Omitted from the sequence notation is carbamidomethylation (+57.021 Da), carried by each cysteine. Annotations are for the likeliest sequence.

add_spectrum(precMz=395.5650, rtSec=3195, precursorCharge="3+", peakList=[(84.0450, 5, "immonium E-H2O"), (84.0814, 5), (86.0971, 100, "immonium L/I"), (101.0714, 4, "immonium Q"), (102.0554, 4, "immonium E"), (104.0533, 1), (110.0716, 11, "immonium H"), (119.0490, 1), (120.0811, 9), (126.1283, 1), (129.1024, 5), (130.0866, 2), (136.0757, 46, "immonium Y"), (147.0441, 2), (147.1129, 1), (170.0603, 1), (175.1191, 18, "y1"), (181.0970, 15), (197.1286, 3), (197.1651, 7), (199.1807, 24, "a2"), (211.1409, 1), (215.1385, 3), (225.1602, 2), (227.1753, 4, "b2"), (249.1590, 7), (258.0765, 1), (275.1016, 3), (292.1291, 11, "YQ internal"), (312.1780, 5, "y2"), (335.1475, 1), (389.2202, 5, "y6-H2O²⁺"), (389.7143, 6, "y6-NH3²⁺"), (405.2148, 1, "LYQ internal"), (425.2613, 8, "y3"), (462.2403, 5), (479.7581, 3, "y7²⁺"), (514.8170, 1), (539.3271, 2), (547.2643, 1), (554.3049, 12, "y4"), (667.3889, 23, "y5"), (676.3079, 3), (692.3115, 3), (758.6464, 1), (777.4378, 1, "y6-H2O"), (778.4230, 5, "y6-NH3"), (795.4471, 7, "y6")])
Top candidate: LLYQLELHR
Probability correct: 99%
Mods: none
Theoretical neutral mass: 1183.6713 Da
Error: +1.5 ppm
Matched intensity: 78%
Backbone bonds with an ion: 7 of 8
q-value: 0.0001
Protein match: Chromosome segregation protein SMC (MXAN_5580, Q1D0V4)
Position in protein: 428-436
Observed mass: 1183.673 Da
Residues whose order the peaks leave open: none

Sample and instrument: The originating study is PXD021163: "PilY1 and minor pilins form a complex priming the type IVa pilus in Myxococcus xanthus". The sample derives from Myxococcus xanthus DK 1622. Sample details: strain: DK1622 derivative. Protease used: trypsin. Measured on Q Exactive.